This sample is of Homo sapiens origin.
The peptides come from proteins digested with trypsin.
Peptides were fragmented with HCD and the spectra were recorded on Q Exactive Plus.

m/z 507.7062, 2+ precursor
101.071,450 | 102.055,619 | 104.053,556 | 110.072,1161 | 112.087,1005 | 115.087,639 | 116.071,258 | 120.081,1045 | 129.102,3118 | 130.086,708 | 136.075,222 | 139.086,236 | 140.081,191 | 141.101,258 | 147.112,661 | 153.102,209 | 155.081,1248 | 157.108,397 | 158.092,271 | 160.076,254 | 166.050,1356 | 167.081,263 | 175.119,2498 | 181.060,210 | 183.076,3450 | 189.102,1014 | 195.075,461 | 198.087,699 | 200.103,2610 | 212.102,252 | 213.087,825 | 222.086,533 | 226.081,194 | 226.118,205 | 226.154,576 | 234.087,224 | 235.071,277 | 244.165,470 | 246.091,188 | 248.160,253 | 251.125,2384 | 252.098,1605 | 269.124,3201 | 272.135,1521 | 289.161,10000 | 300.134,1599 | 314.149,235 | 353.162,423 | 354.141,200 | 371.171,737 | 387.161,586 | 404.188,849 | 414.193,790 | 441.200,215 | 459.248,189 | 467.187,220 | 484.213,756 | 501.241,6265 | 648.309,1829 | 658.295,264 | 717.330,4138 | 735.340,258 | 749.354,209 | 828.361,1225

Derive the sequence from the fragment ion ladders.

For precursor m/z 507.7062 and charge 2+: neutral mass 1013.398 Da.

y series read C-terminus first; origin at water plus a proton (19.018):
y1 175.119: +156.101 = R
y2 289.161: +114.042 = N
y3 404.188: +115.027 = D
y4 501.241: +97.053 = P
y5 648.309: +147.068 = F
Interval from the last y ion to the full peptide (MH+): 366.10 = a gap that this step does not resolve

These steps get as far as (366.10 Da)FPDNR, leaving the gaps open.

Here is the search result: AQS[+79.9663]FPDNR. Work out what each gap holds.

AQS[+79.9663] accounts for the 366.10 gap (calc. 366.094).
The whole peptide comes to 1013.397 Da, against 1013.398 measured.

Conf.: near certain
Annotation:
101.071 → immonium Q
112.087 → immonium R-NH3
120.081 → immonium F
157.108 → y1-H2O
158.092 → y1-NH3
175.119 → y1
183.076 → b2-NH3
200.103 → b2
213.087 → int(PD)
251.125 → y4 2+
269.124 → b3-H3PO4
272.135 → y2-NH3
289.161 → y2
387.161 → y3-NH3
404.188 → y3
484.213 → y4-NH3
501.241 → y4
648.309 → y5
717.330 → y6-H3PO4